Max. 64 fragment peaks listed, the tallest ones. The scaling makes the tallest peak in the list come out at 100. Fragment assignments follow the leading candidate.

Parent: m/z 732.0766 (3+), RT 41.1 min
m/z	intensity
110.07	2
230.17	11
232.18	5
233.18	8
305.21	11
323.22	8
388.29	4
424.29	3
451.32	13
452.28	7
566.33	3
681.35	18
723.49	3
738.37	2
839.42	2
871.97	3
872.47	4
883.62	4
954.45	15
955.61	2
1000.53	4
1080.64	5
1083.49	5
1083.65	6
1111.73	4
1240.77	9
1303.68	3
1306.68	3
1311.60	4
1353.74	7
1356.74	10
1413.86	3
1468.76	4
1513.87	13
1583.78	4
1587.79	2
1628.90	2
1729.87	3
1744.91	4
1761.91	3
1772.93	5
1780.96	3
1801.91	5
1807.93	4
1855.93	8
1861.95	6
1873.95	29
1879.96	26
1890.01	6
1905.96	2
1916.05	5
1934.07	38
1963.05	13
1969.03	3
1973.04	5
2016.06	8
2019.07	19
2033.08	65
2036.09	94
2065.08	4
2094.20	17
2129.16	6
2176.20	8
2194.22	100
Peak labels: 2194.22 [precursor]; 681.35 [b3]; 954.45 [b6]; 451.32 [y1]; 1513.87 [y7]; 305.21 [tag ion]; 1240.77 [y4]; 452.28 [b1]; 1083.49 [b7]; 1111.73 [y3]; 1311.60 [b8]; 883.62 [y2]; 566.33 [b2]; 871.97 [y9^2]; 424.29 [a1]; 839.42 [b5]; 1628.90 [y8]; 738.37 [b4]
Best match: [+304.2071]-FNDGTDEK[+100.0160]K[+304.2071]K[+304.2071] - very likely
Precursor error: -0.9 ppm
Matched intensity: 31%
Observed mass: 2193.208 Da

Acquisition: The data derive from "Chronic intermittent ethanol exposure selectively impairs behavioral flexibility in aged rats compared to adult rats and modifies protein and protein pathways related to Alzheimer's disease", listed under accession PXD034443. The biological source of the sample is Rattus norvegicus. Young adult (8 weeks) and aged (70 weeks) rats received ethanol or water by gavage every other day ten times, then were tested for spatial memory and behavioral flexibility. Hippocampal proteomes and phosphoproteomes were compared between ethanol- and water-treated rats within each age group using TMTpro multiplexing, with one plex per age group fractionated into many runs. The proteins underwent trypsin digestion. The measurements were made on Q Exactive HF.